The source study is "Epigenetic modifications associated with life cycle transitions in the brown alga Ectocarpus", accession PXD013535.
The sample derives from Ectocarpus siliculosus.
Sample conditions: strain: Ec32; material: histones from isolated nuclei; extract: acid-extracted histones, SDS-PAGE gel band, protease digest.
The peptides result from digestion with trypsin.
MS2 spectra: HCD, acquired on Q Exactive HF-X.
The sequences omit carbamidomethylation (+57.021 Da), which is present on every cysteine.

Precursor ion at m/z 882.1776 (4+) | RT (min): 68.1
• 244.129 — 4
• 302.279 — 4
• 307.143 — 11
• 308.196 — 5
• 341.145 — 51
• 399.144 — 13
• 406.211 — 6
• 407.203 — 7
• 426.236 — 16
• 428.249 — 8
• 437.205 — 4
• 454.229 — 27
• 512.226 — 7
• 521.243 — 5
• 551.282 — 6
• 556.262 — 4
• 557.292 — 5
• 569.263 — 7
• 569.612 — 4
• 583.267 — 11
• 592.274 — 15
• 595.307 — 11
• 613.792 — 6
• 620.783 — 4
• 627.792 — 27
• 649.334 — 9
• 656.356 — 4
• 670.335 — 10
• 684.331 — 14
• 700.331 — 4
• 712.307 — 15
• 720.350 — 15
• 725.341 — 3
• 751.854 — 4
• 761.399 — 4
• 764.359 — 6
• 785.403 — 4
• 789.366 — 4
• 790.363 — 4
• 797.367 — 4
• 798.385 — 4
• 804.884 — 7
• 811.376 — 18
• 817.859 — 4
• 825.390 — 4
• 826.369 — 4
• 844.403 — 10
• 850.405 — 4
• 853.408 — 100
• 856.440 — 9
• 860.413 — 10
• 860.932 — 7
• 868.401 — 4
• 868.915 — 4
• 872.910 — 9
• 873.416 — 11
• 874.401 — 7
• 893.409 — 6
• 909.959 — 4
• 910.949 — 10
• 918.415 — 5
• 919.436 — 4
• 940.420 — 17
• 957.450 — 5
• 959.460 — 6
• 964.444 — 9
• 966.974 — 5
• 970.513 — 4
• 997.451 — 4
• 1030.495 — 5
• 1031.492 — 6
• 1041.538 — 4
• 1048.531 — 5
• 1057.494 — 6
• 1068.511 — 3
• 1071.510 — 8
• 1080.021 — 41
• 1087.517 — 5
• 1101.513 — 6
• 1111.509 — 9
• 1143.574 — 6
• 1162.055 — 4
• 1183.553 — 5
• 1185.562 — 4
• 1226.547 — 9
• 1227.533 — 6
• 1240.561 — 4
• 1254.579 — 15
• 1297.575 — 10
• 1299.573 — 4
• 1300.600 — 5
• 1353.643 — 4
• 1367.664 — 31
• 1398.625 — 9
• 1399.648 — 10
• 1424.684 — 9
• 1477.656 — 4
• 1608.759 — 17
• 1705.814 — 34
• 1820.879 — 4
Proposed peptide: SHCIAE[Methyl]VEKDAIPENLPPLTADFAEDKDVCK, good, 85%; or SHCIAEVEK[Methyl]DAIPENLPPLTADFAEDKDVCK, speculative, 10%
Too few site-determining ions to place the modification firmly.
Theoretical neutral mass: 3524.6803 Da
Precursor error: +0.3 ppm
Explained intensity: 66%
Backbone bonds with an ion: 23 of 30
Organism: Bos taurus
Measured neutral mass: 3524.681 Da
Identified fragments, taking the likeliest candidate: 307.14 = y(2); 406.21 = y(3); 521.24 = y(4); 649.33 = y(5); 764.36 = y(6); 893.41 = y(7); 964.44 = y(8); 1111.51 = y(9); 556.26 = y(9)++; 1226.55 = y(10); 1297.58 = y(11); 1398.63 = y(12); 1608.76 = y(14); 804.88 = y(14)++; 1705.81 = y(15); 853.41 = y(15)++; 909.96 = y(16)++; 966.97 = y(17)++; 1031.49 = y(18)++; 1080.02 = y(19)++; 720.35 = y(19)+++; 712.31 = b(6); 811.38 = b(7); 940.42 = b(8); 1068.51 = b(9); 1183.55 = b(10); 592.27 = b(10)++; 1254.58 = b(11); 627.79 = b(11)++; 1367.66 = b(12); 684.33 = b(12)++; 1820.88 = b(16); 910.95 = b(16)++; 844.40 = y(15)-H2O++; 1071.51 = y(19)-NH3++; 583.27 = b(10)-H2O++; 244.13 = KD internal; 308.20 = LPP internal; 341.15 = PEN internal; 428.25 = KDAI internal; 454.23 = IPEN internal; 551.28 = PENLP internal; 595.31 = PPLTAD internal